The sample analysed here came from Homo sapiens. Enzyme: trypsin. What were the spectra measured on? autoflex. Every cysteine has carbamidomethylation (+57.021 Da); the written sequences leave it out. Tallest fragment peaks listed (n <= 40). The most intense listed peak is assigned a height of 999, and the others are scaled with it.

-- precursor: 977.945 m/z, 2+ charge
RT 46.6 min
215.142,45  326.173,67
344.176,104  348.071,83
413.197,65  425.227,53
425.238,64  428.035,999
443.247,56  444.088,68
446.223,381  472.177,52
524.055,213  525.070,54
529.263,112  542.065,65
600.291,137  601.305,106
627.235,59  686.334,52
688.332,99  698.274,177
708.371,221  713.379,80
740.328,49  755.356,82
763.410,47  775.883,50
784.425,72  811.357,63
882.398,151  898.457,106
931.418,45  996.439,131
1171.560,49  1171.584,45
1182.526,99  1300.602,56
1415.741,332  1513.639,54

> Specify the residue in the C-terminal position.
Residue: lysine (K).

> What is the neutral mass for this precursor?
1953.875 Da, found by subtracting 1.00728 from the m/z and multiplying the difference by 2.

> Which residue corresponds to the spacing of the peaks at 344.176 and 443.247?
Gap: 99.071 | Match: valine (V) | Residue mass: 99.068

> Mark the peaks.
446.22 y4; 627.24 y5; 698.27 y6; 811.36 y7; 882.40 y8; 996.44 y9; 1182.53 y10; 344.18 b3; 443.25 b4; 686.33 b6; 529.26 y5-H3PO4; 600.29 y6-H3PO4; 713.38 y7-H3PO4; 784.43 y8-H3PO4; 898.46 y9-H3PO4; 1171.58 y11-H3PO4; 1300.60 y12-H3PO4; 326.17 b3-H2O; 425.24 b4-H2O; 755.36 b7-H2O; 215.14 a2

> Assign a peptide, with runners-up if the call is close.
IETVNESWNALAT(+79.97)PSDK (0.98)

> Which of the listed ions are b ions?
b3, b4 and b6.